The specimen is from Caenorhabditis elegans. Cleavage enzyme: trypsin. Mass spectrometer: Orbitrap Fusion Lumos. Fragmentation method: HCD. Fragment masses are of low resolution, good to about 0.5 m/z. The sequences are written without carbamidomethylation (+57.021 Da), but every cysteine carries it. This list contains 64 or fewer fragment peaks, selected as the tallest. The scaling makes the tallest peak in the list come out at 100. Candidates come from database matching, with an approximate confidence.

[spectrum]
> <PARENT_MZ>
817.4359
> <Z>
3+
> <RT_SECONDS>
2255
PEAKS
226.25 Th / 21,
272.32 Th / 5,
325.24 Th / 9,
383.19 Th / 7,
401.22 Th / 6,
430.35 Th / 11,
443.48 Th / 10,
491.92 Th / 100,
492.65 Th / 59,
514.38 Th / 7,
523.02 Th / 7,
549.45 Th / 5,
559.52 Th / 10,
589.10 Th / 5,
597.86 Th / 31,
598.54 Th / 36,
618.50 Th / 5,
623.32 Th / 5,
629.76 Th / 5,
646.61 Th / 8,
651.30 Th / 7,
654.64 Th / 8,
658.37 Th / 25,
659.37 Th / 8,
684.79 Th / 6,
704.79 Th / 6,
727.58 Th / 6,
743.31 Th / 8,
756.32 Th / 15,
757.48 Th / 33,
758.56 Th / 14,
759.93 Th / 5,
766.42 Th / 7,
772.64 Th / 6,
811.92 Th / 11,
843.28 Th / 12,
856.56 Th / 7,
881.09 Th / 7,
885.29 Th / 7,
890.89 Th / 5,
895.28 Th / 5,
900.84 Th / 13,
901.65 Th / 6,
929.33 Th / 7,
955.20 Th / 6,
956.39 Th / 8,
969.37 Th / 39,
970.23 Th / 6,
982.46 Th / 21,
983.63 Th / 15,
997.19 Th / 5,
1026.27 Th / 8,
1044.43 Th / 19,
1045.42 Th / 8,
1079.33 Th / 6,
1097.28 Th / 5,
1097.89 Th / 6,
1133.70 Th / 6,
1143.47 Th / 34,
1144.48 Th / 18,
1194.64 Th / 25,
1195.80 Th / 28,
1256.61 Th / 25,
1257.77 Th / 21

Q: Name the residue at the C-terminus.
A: That is arginine (R).

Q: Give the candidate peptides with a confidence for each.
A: ALSELHDYDVIPDPKVVEAALR (prob. 99%)

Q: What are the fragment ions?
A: 491.92 -> y9^2+ | 969.37 -> y17^2+ | 1143.47 -> b10 | 757.48 -> y7 | 597.86 -> y11^2+ | 658.37 -> y6 | 1256.61 -> b11 | 1194.64 -> y11 | 982.46 -> y9 | 1257.77 -> b11 iso1 | 1044.43 -> b9 | 1144.48 -> b10 iso1 | 983.63 -> y9 iso1 | 756.32 -> y20^3+ | 758.56 -> y7 iso1 | 900.84 -> y16^2+ | 843.28 -> y15^2+ | 430.35 -> y4 | 443.48 -> y8^2+ | 654.64 -> y12^2+ | 1045.42 -> b9 iso1 | 659.37 -> y6 iso1 | 651.30 -> b6 | 514.38 -> b5 | 383.19 -> b4-18 | 766.42 -> b7 | 929.33 -> b8 | 401.22 -> b4 | 1133.70 -> y20^2+ | 623.32 -> a6 | 549.45 -> y10^2+

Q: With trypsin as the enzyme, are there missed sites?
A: n = 1; after K15.